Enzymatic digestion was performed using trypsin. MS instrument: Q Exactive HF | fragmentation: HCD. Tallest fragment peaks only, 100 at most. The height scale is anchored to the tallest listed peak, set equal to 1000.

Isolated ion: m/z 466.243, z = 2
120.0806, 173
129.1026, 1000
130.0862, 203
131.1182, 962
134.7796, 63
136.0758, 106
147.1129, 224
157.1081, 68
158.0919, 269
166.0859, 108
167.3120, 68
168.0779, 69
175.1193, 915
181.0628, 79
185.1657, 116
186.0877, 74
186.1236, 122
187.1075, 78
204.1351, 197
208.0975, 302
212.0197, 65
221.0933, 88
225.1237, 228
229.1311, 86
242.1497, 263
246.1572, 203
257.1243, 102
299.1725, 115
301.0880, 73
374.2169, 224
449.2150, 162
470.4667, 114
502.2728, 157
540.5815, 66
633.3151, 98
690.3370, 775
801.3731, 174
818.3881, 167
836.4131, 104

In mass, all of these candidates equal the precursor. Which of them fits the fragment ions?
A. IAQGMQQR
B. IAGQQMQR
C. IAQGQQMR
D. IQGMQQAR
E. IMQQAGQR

Best fit: D
Per candidate, the matched b and y ions number 2 for A, 4 for B, 2 for C, 9 for D and 2 for E.

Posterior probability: 0.99
Peak annotations: 175.1193 y1, 690.3370 y6, 158.0919 y1-NH3, 242.1497 b2, 225.1237 b2-NH3, 374.2169 y3, 246.1572 y2, 801.3731 y7-NH3, 818.3881 y7, 502.2728 y4, 299.1725 b3, 257.1243 internal QQ, 633.3151 y5, 229.1311 y2-NH3, 186.0877 internal QG, 157.1081 y1-H2O